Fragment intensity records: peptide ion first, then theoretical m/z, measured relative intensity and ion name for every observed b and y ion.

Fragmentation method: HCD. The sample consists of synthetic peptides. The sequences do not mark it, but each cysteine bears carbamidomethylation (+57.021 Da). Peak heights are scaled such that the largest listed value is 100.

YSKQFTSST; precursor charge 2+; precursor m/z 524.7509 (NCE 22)
120.07 63 y1
207.10 95 y2
251.10 58 b2
294.13 30 y3
378.19 6 b6++
379.20 11 b3
395.18 32 y4
421.71 15 b7++
443.22 7 y8++
465.22 52 b8++
542.25 17 y5
654.32 50 b5
670.30 15 y6
755.37 69 b6
798.40 100 y7
842.40 94 b7
885.43 77 y8
929.44 62 b8

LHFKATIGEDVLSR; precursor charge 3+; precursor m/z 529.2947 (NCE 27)
175.12 20 y1
251.15 73 b2
262.15 20 y2
349.70 13 b6++
375.24 53 y3
398.22 13 b3
406.24 20 b7++
474.30 27 y4
499.28 13 b9++
530.79 13 y10++
556.79 33 b10++
589.33 60 y5
594.83 13 y11++
597.35 7 b5
606.32 13 b11++
668.37 100 y12++
698.40 13 b6
718.37 27 y6
736.90 20 y13++
775.39 93 y7
888.48 20 y8
1060.56 13 y10

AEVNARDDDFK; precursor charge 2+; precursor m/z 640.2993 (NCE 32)
147.11 30 y1
201.09 23 b2
294.18 74 y2
300.16 3 b3
409.21 7 y3
490.73 2 y8++
524.24 5 y4
540.26 14 y9++
604.78 5 y10++
639.26 2 y5
641.34 2 b6
756.36 7 b7
795.36 2 y6
866.40 4 y7
871.39 14 b8
980.44 12 y8
986.42 100 b9
1079.51 9 y9
1133.49 14 b10

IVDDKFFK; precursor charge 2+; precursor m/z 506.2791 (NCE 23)
147.11 5 y1
213.16 25 b2
294.18 3 y2
328.19 3 b3
400.20 6 y6++
443.21 3 b4
449.74 25 y7++
569.34 6 y4
684.37 7 y5
718.38 3 b6
799.40 100 y6
865.45 5 b7
898.47 31 y7

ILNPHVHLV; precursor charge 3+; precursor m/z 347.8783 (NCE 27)
118.09 7 y1
227.18 9 b2
231.17 16 y2
302.68 26 y5++
351.21 100 y6++
368.23 28 y3
406.23 16 b7++
408.23 23 y7++
464.77 23 y8++
467.30 17 y4
604.36 22 y5
674.40 4 b6
701.41 92 y6
811.46 4 b7
815.45 5 y7